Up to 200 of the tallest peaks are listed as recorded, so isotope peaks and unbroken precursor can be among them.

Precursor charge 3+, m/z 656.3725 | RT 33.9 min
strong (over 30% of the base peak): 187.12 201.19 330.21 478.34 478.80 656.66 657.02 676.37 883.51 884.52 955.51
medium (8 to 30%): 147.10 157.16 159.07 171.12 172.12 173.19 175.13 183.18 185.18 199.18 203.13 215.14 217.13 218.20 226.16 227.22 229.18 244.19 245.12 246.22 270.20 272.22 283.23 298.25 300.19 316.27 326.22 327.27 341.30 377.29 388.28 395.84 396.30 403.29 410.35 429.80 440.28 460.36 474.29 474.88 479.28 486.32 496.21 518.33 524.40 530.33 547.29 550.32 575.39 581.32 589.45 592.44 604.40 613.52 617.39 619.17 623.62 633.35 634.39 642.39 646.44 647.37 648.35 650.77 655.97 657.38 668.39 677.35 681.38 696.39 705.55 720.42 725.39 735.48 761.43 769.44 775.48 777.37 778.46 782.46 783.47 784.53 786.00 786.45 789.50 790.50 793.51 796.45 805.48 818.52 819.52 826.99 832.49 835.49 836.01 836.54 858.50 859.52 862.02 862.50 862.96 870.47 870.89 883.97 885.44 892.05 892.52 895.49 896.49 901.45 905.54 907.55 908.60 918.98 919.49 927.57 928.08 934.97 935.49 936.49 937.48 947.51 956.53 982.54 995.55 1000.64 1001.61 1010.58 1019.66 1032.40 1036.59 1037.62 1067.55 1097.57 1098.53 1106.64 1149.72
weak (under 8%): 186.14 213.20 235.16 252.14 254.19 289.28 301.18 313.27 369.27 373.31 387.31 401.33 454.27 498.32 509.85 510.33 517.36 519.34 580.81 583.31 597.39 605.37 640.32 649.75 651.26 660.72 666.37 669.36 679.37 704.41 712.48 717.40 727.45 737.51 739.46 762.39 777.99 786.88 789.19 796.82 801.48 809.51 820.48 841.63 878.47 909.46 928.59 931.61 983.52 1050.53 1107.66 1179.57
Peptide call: IAIVHNGIIENFEELKK
Confidence: 99%
PTMs: none; Formula: C90H147N23O26; Error: +3.5 ppm; Explained intensity: 14%; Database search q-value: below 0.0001; From protein: Glutamine--fructose-6-phosphate aminotransferase [isomerizing] (Nmar_0323, A9A435); Protein's organism: Nitrosopumilus maritimus; Order not shown by the fragments: N6-G7, L15-K16
Fragment ions: y1 (147.10), a2 (157.16), b2 (185.18), b3 (298.25), y3 (388.28), y12+++ (478.80), y4 (517.36), y9++ (575.39), y5 (646.44), b7 (705.55), y13++ (786.00), y6 (793.51), b8 (818.52), b8 isotope (819.52), y14++ (835.49), y15++ (892.05), y7 (907.55), y7 isotope (908.60), y16++ (927.57), b9 (931.61), y8 (1036.59), y8 isotope (1037.62), y9 (1149.72)

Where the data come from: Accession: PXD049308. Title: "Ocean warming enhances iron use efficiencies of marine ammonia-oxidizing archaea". Species sampled: Nitrosopumilus maritimus SCM1. Sample conditions: strain: SCM1; material: whole cells; medium: trace metal clean medium with 1 mM ammonia. Proteins were digested with trypsin. Instrument for these spectra: Orbitrap Fusion. Fragment m/z values are accurate only to about 0.5.